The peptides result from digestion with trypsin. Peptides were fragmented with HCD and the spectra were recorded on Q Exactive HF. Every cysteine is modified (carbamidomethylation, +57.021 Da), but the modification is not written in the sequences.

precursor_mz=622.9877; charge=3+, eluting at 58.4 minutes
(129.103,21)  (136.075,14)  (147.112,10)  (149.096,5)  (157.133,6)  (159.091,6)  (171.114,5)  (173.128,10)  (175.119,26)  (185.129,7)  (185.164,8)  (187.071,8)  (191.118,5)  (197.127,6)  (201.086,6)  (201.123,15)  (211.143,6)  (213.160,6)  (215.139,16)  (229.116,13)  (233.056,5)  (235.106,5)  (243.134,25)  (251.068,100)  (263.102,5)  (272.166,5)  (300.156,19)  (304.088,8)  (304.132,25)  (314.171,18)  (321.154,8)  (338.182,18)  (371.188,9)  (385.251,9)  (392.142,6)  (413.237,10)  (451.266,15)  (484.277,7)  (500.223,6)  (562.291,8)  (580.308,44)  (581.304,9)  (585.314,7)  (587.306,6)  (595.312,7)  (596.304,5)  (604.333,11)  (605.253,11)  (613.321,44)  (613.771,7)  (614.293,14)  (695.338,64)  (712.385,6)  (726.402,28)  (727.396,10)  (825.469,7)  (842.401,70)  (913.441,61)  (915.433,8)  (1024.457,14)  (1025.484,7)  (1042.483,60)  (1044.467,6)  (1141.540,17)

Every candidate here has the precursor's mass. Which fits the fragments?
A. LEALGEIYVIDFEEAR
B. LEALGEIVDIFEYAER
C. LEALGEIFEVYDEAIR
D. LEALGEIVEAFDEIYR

Choice D (LEALGEIVEAFDEIYR).

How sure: near certain
What each peak is:
136.075	imm Y
157.133	internal AL-CO
171.114	internal LG
175.119	y1
185.129	internal AL
185.164	internal IV-CO
187.071	internal GE
201.086	internal EA
201.123	internal VE-CO
213.160	internal IV
215.139	a2
229.116	internal VE
235.106	internal FD-CO
243.134	b2
263.102	internal FD
300.156	internal LGE
314.171	b3
321.154	y2-NH3
338.182	y2
392.142	internal FDE
413.237	internal LGEI
451.266	y3
484.277	b5
580.308	y4
595.312	b6-H2O
613.321	b6
695.338	y5
726.402	b7
825.469	b8
842.401	y6
913.441	y7
1042.483	y8